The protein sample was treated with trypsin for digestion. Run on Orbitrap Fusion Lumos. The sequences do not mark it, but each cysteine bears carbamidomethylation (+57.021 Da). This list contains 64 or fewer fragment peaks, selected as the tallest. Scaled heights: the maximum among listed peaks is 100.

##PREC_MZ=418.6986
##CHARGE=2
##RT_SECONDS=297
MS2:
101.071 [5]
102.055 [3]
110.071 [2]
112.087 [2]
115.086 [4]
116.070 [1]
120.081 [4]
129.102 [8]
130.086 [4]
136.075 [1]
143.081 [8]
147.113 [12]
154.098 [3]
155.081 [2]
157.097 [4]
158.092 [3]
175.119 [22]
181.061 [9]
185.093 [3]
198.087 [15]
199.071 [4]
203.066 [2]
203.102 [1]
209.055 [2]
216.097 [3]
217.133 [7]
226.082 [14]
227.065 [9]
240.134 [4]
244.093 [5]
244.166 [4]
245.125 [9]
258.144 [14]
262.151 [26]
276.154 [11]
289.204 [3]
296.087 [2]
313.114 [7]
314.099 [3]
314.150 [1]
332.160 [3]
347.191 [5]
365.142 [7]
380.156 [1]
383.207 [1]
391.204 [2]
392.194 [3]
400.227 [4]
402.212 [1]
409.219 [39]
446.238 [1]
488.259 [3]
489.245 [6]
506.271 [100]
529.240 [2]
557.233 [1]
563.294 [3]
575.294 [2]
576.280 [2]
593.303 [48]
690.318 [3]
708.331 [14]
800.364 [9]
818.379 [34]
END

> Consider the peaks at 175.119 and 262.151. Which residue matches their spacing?
Taking the difference yields 87.032, in agreement with serine (S), residue mass 87.032.

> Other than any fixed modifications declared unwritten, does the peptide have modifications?
Modifications to report: none.

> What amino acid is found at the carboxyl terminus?
Arginine [R].

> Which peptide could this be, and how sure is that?
QDSPFSR
Certainty: 0.99

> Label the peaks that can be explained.
  175.119 y1+ +R
  262.151 y2+ +S
  409.219 y3+ +F
  506.271 y4+ +P
  593.303 y5+ +S
  708.331 y6+ +D
  244.093 b2+ +QD
  158.092 y1-NH3+
  245.125 y2-NH3+
  391.204 y3-H2O+
  392.194 y3-NH3+
  488.259 y4-H2O+
  489.245 y4-NH3+
  575.294 y5-H2O+
  576.280 y5-NH3+
  690.318 y6-H2O+
  226.082 b2-H2O+
  227.065 b2-NH3+
  313.114 b3-H2O+
  314.099 b3-NH3+
  557.233 b5-H2O+
  101.071 a1+
  216.097 a2+
  157.097 internal SP-CO
  185.093 internal SP
  203.066 internal DS
  314.150 internal SPF-H2O
  332.160 internal SPF
  112.087 immonium R-NH3
  120.081 immonium F